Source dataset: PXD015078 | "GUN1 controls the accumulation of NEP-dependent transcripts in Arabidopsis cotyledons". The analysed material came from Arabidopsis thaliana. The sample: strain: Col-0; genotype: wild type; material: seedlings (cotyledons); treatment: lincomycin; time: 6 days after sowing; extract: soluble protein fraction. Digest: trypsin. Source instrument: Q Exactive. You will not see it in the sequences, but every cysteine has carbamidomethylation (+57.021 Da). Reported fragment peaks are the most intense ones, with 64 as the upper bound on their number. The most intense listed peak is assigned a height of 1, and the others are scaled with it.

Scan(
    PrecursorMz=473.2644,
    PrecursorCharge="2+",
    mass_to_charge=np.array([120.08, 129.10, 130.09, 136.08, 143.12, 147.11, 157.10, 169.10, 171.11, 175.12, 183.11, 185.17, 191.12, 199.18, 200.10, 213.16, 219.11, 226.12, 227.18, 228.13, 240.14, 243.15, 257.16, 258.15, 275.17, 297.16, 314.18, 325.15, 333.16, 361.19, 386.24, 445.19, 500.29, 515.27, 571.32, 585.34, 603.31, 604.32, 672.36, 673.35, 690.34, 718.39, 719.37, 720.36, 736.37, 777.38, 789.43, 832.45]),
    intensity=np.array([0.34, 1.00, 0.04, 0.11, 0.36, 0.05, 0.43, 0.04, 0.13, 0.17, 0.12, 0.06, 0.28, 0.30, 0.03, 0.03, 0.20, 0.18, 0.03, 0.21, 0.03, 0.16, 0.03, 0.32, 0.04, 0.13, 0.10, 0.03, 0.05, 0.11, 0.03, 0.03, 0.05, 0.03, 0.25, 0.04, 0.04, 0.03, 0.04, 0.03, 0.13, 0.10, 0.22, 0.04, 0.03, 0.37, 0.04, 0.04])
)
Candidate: GVAFANKPAA (near certain)
Theoretical neutral mass: 944.5080 Da; Backbone bonds with an ion: 6 of 9; Specificity: one end was not made by the enzyme
Matched peaks:
- 120.08: imm. F
- 129.10: a2
- 143.12: int VA-28
- 157.10: b2
- 169.10: int PA
- 171.11: int VA
- 191.12: int AF-28
- 219.11: int AF
- 228.13: b3
- 240.14: y3-18
- 243.15: int NK
- 258.15: y3
- 314.18: int ANK
- 333.16: int FAN
- 386.24: y4
- 500.29: y5
- 571.32: y6
- 718.39: y7
- 789.43: y8